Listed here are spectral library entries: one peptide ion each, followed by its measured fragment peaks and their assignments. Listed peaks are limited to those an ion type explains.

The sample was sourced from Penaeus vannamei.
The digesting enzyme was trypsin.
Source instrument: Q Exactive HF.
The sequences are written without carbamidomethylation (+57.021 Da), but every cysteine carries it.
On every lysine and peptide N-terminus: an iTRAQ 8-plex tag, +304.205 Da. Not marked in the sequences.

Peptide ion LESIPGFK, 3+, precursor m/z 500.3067
634.368 100% [b3]
376.732 79% [y4++]
616.358 79% [b3-H2O]
655.405 65% [y3]
451.315 64% [y1]
752.458 59% [y4]
155.081 53% [int PG]
418.294 50% [b1]
547.337 47% [b2]
598.384 35% [y2]
305.210 21% [cleaved tag]
729.442 16% [b4-H2O]
747.453 16% [b4]
127.086 15% [int PG-CO]
606.375 15% [a3]
719.457 14% [a4]
302.149 9% [int PGF]
519.345 8% [a2]
199.071 6% [int ES-H2O]
390.299 5% [a1]
299.695 5% [y2++]
102.055 3% [Imm-E]
901.524 3% [b6]
268.164 3% [int IPG]
734.448 2% [y4-H2O]
177.102 2% [int GF-CO]
217.081 2% [int ES]
205.097 1% [int GF]
P(correct): 0.99

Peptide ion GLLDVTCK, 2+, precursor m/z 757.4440
703.428 100% [b4]
451.318 88% [y1]
362.231 87% [b1]
475.316 76% [b2]
588.399 40% [b3]
447.321 37% [a2]
712.396 30% [y3]
802.497 30% [b5]
811.470 27% [y4]
611.349 22% [y2]
926.490 21% [y5]
1039.576 16% [y6]
133.043 12% [Imm-C(cam)]
903.550 12% [b6]
1063.579 10% [b7]
560.412 9% [a3]
748.436 8% [p-H2O++]
P(correct): 0.99

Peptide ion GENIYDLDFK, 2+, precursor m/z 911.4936
136.076 100% [Imm-Y]
451.314 86% [y1]
598.383 65% [y2]
605.315 39% [b3]
996.490 37% [b6]
491.271 29% [b2]
1224.602 28% [b8]
718.404 23% [b4]
362.232 23% [b1]
826.496 22% [y4]
713.424 17% [y3]
1104.593 16% [y6]
881.472 12% [b5]
902.984 11% [p-NH3++]
941.519 11% [y5]
1109.585 10% [b7]
P(correct): 0.99

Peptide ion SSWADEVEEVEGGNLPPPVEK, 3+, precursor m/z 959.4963
970.585 100% [y6]
485.795 59% [y6++]
451.315 53% [y1]
437.269 52% [y5++]
873.533 38% [y5]
776.480 30% [y4]
980.461 29% [b6]
1079.527 25% [b7]
1337.615 22% [b9]
851.418 20% [b5]
1208.573 16% [b8]
259.092 14% [int EE]
229.117 14% [int EV]
580.360 12% [y2]
388.743 11% [y4++]
736.393 10% [b4]
392.241 9% [b1]
159.091 9% [Imm-W]
1436.687 8% [b10]
102.055 8% [Imm-E]
342.175 8% [int GGNL]
201.124 8% [int EV-CO]
229.092 7% [int GGN]
423.223 7% [int PPVE]
195.112 6% [int PP]
197.128 6% [int PV]
665.358 6% [b3]
172.072 5% [int GN]
169.133 5% [int PV-CO]
479.274 5% [b2]
391.235 5% [int PPPV]
183.148 4% [int LP-CO]
211.143 4% [int LP]
241.081 4% [int EE-H2O]
1565.713 4% [b11]
P(correct): 0.99

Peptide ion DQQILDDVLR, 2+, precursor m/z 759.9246
420.237 100% [b1]
387.271 73% [y3]
175.119 71% [y1]
502.298 60% [y4]
1099.605 42% [y9]
1132.577 31% [b7]
676.355 30% [b3]
789.441 21% [b4]
1017.554 21% [b6]
1082.580 19% [y9-NH3]
730.411 18% [y6]
843.494 16% [y7]
751.418 16% [p-NH3++]
617.325 13% [y5]
101.071 13% [Imm-Q]
271.176 11% [y2-NH3]
750.918 11% [p-H2O++]
288.203 10% [y2]
158.093 10% [y1-NH3]
971.552 9% [y8]
1081.602 8% [y9-H2O]
902.522 7% [b5]
P(correct): 0.99

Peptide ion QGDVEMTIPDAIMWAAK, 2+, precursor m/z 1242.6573
605.318 100% [b3]
451.316 84% [y1]
433.268 82% [b1]
522.353 57% [y2]
833.428 56% [b5]
1178.602 54% [b8]
1047.505 50% [b7-H2O]
1065.518 46% [b7]
1306.710 42% [y9]
1160.593 41% [b8-H2O]
593.392 39% [y3]
284.123 38% [int PDA]
964.466 34% [b6]
704.383 31% [b4]
779.473 25% [y4]
910.512 23% [y5]
397.207 22% [int IPDA]
159.092 20% [Imm-W]
1094.637 13% [y7]
213.087 12% [int PD]
490.295 11% [b2]
405.275 11% [a1]
1037.527 10% [a7]
1390.695 9% [b10]
676.393 8% [a4]
1574.821 7% [b12]
1461.717 7% [b11]
1150.612 7% [a8]
714.327 6% [int PDAIMW]
389.166 5% [int MWA]
104.053 5% [Imm-M]
245.130 5% [int IM]
258.125 5% [int WA]
1705.846 5% [b13]
1651.899 5% [y12]
233.095 5% [int MT]
946.460 4% [b6-H2O]
947.446 4% [b6-NH3]
P(correct): 0.99